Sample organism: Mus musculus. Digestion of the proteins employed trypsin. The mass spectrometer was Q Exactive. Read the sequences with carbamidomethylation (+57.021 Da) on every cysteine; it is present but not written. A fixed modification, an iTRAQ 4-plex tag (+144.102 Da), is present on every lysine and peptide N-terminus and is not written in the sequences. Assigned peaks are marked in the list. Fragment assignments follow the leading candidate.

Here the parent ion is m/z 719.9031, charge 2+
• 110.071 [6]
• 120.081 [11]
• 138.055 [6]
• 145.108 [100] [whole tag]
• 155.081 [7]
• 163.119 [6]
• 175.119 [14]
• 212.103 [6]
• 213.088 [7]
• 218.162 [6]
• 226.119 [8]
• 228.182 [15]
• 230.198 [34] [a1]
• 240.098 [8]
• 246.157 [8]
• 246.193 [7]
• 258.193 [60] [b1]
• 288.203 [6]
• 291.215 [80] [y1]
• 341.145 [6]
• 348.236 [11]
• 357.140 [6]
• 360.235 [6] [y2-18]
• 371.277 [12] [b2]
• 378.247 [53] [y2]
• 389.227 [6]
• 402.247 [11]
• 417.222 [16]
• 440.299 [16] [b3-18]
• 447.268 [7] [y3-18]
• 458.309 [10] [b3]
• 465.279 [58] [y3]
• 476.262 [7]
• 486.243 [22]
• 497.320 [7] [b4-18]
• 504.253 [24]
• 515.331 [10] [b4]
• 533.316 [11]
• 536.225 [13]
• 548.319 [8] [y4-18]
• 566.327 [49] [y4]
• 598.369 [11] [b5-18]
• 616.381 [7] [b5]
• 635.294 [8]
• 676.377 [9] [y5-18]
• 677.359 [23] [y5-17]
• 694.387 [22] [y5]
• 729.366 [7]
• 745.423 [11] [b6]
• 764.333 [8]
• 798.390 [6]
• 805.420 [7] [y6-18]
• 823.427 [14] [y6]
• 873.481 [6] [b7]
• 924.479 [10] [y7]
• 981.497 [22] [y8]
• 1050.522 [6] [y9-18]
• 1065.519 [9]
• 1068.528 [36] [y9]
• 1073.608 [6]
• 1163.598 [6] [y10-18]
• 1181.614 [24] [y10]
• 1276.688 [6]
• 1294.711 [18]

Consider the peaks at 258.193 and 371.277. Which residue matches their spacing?
A residue mass of 113.084, that of leucine or isoleucine (L/I), matches the observed gap of 113.084.

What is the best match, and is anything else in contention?
LLSGTEQTSSK
Posterior probability: 99%